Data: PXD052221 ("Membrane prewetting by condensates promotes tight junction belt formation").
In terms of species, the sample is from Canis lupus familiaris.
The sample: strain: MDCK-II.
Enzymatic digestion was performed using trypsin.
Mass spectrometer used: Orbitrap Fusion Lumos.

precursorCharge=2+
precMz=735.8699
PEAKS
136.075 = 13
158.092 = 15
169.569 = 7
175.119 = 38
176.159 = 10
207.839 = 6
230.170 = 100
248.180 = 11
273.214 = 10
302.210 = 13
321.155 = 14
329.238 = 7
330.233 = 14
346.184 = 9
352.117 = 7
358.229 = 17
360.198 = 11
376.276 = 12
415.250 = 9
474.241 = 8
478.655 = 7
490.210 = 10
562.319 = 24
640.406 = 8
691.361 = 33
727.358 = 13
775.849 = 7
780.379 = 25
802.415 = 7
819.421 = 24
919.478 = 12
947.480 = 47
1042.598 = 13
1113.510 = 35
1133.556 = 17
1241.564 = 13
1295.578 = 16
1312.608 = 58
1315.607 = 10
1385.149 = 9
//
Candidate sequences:
1) (tmt)-QGFEQQWYR - 0.99
Modifications: a TMT 6/10/11-plex tag on the N-terminus
Molecular formula: C65[13C]4H96N17[15N]O18
Mass error: -0.1 ppm
Cleavages seen: 8 of 8
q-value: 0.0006
Species: Canis lupus
Stretches of unproven order: none
Fragment ions: 136.075 Imm-Y; 158.092 y1-NH3; 175.119 y1; 230.170 intact tag; 321.155 y2-NH3; 330.233 a1; 358.229 b1; 415.250 b2; 562.319 b3; 691.361 b4; 727.358 parent-NH3²⁺; 780.379 y5; 819.421 b5; 919.478 a6; 947.480 b6; 1113.510 y8; 1133.556 b7